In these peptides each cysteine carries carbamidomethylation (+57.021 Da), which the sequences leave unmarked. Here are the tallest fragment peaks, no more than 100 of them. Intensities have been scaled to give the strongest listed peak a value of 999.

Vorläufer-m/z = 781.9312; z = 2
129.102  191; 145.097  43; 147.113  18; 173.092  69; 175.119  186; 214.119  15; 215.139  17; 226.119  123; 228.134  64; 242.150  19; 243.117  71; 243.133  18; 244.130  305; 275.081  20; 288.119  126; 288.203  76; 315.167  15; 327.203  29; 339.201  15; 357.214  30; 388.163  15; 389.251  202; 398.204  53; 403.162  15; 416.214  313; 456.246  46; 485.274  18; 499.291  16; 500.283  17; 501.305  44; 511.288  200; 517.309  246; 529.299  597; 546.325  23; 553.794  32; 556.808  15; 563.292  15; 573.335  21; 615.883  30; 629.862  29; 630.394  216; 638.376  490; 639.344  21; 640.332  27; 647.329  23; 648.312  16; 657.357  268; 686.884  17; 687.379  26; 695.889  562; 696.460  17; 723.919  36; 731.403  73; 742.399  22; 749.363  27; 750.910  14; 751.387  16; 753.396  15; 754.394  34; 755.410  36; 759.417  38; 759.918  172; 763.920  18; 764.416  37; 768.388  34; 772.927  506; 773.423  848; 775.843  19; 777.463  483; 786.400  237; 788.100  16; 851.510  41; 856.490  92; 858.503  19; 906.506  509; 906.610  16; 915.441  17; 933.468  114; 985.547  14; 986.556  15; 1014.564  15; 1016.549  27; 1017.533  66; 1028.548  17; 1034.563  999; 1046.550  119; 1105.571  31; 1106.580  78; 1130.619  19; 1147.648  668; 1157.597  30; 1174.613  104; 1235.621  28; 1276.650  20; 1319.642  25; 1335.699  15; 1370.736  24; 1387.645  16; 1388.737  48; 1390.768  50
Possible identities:
1) TADKLQEFLQTLR (99%)
Modified residues: none | Elemental formula: C69H115N19O22 | Precursor error: +0.9 ppm | Matched intensity: 84% | Cleavages seen: 12 of 12
Peak assignments: [(1034.563, "y8"), (773.423, "precursor-NH3 2+"), (1147.648, "y9"), (529.299, "b5"), (695.889, "y11 2+"), (906.506, "y7"), (772.927, "precursor-H2O 2+"), (638.376, "y10 2+"), (777.463, "y6"), (416.214, "b4"), (244.130, "internal DK"), (657.357, "b6"), (517.309, "y4"), (786.400, "b7"), (630.394, "y5"), (389.251, "y3"), (511.288, "b5-H2O"), (175.119, "y1"), (288.119, "b3"), (1046.550, "b9"), (933.468, "b8"), (1174.613, "b10"), (288.203, "y2"), (731.403, "y12 2+"), (173.092, "b2"), (1017.533, "y8-NH3"), (398.204, "b4-H2O"), (1390.768, "y11"), (1388.737, "b12"), (501.305, "a5"), (145.097, "a2"), (768.388, "b7-H2O"), (357.214, "internal DKL"), (629.862, "y10-NH3 2+"), (1016.549, "y8-H2O"), (640.332, "b6-NH3"), (687.379, "y11-NH3 2+"), (1370.736, "b12-H2O"), (639.344, "b6-H2O"), (1130.619, "y9-NH3"), (242.150, "internal LQ"), (485.274, "internal DKLQ"), (686.884, "y11-H2O 2+"), (500.283, "y4-NH3"), (215.139, "internal TL"), (1028.548, "b9-H2O"), (499.291, "internal KLQE"), (315.167, "internal ADK")]

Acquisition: Recorded for this sample: run type: standard. Method used for fragmentation: HCD. Material: synthetic peptides.